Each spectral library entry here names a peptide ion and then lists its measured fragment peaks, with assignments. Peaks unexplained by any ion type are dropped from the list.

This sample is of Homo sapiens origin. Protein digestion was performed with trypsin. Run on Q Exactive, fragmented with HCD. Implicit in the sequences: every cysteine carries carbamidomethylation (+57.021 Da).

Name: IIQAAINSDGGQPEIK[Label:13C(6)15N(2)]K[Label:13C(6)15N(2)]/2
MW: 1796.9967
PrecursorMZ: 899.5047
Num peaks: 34
101.071 61 Q immonium
137.116 63 y1-H2O+
155.127 23 y1+
185.128 12 AI internal
199.180 79 a2+
200.103 47 QA internal
227.103 27 PE internal
227.176 46 b2+
242.150 30 IQ internal
250.199 10 IK[Label:13C(6)15N(2)] internal
256.166 19 AAI internal
271.139 48 QAA internal
291.234 34 y2+
313.187 20 IQA internal
340.188 19 PEI internal
355.234 67 b3+
384.223 49 IQAA internal
404.316 21 y3+
426.271 43 b4+
469.314 12 a5+
476.297 19 PEIK[Label:13C(6)15N(2)] internal
497.307 44 b5+
610.392 12 b6+
630.413 100 y5+
777.914 23 y15-NH3++
786.419 14 y15++
872.519 40 y8+
987.538 19 y9+
1074.579 34 y10+
1171.599 17 y11-NH3+
1188.615 76 y11+
1301.701 44 y12+
1372.741 35 y13+
1443.783 26 y14+
Confidence in the match: 99%